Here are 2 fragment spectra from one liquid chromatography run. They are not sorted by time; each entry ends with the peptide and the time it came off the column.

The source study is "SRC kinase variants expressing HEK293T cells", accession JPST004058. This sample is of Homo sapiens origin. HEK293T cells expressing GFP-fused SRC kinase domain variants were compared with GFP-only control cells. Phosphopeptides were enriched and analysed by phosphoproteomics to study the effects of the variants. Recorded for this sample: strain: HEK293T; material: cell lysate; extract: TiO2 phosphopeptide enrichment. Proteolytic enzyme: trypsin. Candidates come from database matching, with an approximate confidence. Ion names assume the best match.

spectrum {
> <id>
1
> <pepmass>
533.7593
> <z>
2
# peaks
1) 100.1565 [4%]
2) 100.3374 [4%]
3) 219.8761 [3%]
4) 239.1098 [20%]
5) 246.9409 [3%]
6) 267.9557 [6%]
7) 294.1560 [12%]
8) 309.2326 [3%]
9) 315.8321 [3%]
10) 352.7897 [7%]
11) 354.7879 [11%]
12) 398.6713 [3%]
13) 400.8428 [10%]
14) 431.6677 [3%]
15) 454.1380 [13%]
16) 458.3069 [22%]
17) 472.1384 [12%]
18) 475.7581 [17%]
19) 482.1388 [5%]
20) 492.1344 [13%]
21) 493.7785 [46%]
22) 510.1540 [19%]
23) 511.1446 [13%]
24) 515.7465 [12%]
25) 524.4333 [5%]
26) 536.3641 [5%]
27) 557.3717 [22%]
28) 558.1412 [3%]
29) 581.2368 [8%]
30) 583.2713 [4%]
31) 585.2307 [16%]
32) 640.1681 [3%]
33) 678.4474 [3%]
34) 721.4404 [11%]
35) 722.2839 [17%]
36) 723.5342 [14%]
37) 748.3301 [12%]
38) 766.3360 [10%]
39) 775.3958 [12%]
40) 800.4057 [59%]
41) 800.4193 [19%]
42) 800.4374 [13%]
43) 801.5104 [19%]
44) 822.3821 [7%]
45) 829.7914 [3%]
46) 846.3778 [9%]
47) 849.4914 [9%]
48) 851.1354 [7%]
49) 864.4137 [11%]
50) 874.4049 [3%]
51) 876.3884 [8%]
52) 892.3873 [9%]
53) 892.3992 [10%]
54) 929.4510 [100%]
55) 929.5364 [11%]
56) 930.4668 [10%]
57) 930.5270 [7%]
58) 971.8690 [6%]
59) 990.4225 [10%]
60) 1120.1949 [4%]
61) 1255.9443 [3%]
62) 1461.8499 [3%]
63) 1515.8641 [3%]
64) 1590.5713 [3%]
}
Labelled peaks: 458.3069 = y4, 557.3717 = y5 +V, 800.4057 = y6 +Y(ph), 929.4510 = y7 +E, 722.2839 = b5, 892.3992 = b7 +AV, 492.1344 = b3-H2O, 239.1098 = a2, 482.1388 = a3, 585.2307 = internal-EY(ph)VL
Leading candidate: HEY(ph)VLAVR
Conf.: 0.99
Retention time: 25.4 min

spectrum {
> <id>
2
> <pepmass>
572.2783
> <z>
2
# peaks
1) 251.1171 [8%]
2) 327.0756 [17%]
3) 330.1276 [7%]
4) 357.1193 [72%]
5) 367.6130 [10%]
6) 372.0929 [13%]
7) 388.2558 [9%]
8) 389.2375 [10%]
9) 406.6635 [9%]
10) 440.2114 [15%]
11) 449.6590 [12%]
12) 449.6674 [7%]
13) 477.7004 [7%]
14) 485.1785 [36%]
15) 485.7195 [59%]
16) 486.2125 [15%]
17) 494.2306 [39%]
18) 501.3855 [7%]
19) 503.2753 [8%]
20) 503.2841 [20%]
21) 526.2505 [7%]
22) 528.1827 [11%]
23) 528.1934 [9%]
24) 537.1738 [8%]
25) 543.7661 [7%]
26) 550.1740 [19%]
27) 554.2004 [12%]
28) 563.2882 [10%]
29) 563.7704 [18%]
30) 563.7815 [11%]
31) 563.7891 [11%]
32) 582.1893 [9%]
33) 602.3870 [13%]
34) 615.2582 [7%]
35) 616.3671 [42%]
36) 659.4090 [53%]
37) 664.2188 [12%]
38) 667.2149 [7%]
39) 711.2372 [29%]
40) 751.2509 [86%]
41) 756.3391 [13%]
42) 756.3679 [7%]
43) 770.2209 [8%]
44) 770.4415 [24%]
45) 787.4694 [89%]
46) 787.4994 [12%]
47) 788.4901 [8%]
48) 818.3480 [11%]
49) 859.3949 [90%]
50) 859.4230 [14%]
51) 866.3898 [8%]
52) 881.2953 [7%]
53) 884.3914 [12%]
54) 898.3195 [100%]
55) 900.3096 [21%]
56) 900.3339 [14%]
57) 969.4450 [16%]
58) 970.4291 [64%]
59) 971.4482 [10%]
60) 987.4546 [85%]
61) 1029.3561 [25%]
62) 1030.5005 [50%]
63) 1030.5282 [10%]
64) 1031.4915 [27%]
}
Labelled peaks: 389.2375 = y3 +EIK, 503.2841 = y4 +N, 616.3671 = y5 +L, 859.3949 = y6 +Y(ph), 987.4546 = y7 +Q, 494.2306 = y7++, 543.7661 = y8++ +V, 528.1827 = b4, 969.4450 = y7-H2O, 970.4291 = y7-NH3, 485.7195 = y7-NH3++, 485.1785 = internal-QY(ph)L
Leading candidate: GVQY(ph)LNEIK
Conf.: 0.99
Retention time: 28.2 min